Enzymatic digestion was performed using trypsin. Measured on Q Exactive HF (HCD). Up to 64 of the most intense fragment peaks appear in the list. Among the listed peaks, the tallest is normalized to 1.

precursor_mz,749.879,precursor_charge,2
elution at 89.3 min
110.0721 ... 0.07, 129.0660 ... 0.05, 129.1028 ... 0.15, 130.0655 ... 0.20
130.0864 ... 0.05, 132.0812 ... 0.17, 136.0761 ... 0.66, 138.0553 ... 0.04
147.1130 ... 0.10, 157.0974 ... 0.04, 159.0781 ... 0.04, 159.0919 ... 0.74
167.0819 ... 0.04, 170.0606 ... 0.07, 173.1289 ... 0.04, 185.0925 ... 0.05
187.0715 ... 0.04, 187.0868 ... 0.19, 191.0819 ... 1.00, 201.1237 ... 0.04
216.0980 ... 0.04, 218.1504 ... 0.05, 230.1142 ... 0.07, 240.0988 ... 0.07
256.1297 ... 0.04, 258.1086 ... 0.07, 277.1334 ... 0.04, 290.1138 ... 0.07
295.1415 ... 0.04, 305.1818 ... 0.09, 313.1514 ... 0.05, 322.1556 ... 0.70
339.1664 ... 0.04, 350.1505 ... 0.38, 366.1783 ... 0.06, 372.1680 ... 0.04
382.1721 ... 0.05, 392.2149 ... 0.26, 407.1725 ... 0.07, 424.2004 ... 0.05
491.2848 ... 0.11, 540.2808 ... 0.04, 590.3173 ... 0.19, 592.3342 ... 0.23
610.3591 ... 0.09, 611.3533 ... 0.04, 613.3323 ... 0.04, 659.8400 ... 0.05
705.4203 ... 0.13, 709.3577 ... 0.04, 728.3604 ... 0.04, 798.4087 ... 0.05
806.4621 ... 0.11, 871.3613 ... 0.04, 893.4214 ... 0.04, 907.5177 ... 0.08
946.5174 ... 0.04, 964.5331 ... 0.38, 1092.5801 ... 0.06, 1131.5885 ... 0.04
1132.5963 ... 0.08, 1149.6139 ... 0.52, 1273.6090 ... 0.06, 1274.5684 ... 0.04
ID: YWGQGTTITVSSAK
P(correct): 0.50
Could also be: YWGQGTTLTVSSAK 0.50
Fragment annotation for the leading candidate: y_1-H2O+ at 129.1028; y_1-NH3+ at 130.0864; immonium Y at 136.0761; y_1+ at 147.1130; internal GT at 159.0781; immonium W at 159.0919; y_2-NH3+ at 201.1237; y_2+ at 218.1504; y_3+ at 305.1818; a_2+ at 322.1556; b_2+ at 350.1505; internal WGQ at 372.1680; y_4+ at 392.2149; b_3+ at 407.1725; y_5+ at 491.2848; y_6+ at 592.3342; y_13-NH3++ at 659.8400; y_7+ at 705.4203; y_8+ at 806.4621; y_9+ at 907.5177; y_10-H2O+ at 946.5174; y_10+ at 964.5331; y_12-NH3+ at 1132.5963; y_12+ at 1149.6139